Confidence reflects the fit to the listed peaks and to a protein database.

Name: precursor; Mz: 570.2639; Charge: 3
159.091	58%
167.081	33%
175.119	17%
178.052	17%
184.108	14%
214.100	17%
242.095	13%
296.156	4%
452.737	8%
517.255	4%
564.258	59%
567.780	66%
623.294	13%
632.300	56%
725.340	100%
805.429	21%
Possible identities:
1. QMWETELAEMRER [confident]
Modified residues: none
Matched intensity: 79%
Bond coverage: 7 of 12
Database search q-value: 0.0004
Residues the ladder does not order: Q1-M2, L7-E9, M10-E12
Peak identities:
725.340: y11(2+)
567.780: y9(2+)
564.258: parent-H2O(3+)
159.091: immonium W
632.300: y10(2+)
175.119: y1
623.294: y10-H2O(2+)
242.095: b2-H2O
452.737: y7(2+)
296.156: y4(2+)
517.255: y8(2+)

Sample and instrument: This sample is of Pseudomonas putida KT2440 origin. Experimental condition: strain: PaW85 (KT2440 isogenic); material: whole cells; genotype: wild type; medium: M9 glucose + casamino acids; time: mid-log phase. The digesting enzyme was trypsin. The mass spectrometer used for acquisition was LTQ Orbitrap XL.